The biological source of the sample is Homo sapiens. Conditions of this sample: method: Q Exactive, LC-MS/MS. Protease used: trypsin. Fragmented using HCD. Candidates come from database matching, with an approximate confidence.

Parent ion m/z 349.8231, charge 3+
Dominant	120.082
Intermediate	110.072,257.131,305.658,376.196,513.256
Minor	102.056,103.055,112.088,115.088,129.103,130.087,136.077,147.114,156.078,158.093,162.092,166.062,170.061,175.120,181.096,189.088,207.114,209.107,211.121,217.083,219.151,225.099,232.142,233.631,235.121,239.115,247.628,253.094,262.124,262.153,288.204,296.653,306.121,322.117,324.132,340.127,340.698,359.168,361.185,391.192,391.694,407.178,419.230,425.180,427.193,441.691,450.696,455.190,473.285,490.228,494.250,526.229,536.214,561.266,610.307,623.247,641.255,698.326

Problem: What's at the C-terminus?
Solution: Arginine, written R.

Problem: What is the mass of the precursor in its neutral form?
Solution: First m/z − 1.00728, then × 3: 1046.447 Da.

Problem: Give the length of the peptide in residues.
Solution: 9 amino acid residues.

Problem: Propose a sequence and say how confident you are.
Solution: {"FSDHAEEGR": 0.99}

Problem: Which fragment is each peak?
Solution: 102.06 is imm. E; 110.07 is imm. H; 112.09 is imm. R-NH3; 120.08 is imm. F; 158.09 is y1-NH3; 175.12 is y1; 181.10 is y3^2; 207.11 is a2; 225.10 is internal-DH-CO; 232.14 is y2; 253.09 is internal-DH; 322.12 is internal-SDH-H2O; 324.13 is internal-DHA; 340.13 is internal-SDH; 361.19 is y3; 407.18 is y7^2; 441.69 is y8-H2O^2; 450.70 is y8^2; 490.23 is y4; 561.27 is y5; 698.33 is y6

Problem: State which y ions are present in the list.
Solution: y1, y2, y3, y4, y5, y6, y7 and y8.

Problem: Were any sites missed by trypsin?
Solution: Count: 0.